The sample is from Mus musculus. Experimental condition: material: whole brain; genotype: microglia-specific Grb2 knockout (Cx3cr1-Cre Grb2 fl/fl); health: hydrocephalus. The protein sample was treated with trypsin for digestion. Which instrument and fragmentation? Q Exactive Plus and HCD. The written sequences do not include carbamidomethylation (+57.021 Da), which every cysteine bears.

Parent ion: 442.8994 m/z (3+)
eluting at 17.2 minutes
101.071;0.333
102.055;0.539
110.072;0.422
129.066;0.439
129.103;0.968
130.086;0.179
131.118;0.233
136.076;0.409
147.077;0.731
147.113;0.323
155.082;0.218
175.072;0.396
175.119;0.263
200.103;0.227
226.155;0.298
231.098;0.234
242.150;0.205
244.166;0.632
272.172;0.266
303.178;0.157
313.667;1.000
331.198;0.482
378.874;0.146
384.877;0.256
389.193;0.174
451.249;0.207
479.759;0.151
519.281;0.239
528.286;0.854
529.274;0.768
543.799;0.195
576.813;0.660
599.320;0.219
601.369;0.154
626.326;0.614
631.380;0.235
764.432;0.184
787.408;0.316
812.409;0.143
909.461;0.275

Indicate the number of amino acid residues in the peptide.
12 residues in total.

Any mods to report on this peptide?
No modifications to list.

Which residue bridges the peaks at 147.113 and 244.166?
Delta = 97.053; match: proline (P) (residue mass 97.053).

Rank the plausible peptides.
SSPPGHYTQKPK
Confidence: 99%
Other candidates: none close

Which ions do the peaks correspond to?
101.071 -> imm Q | 110.072 -> imm H | 129.103 -> y1-H2O+ | 130.086 -> y1-NH3+ | 136.076 -> imm Y | 147.077 -> a2+ | 147.113 -> y1+ | 175.072 -> b2+ | 226.155 -> y2-H2O+ | 242.150 -> y4-NH3++ | 244.166 -> y2+ | 384.877 -> y10+++ | 389.193 -> internal-PPGH | 451.249 -> y7++ | 479.759 -> y8++ | 519.281 -> y9-H2O++ | 528.286 -> y9++ | 576.813 -> y10++ | 601.369 -> y5+ | 764.432 -> y6+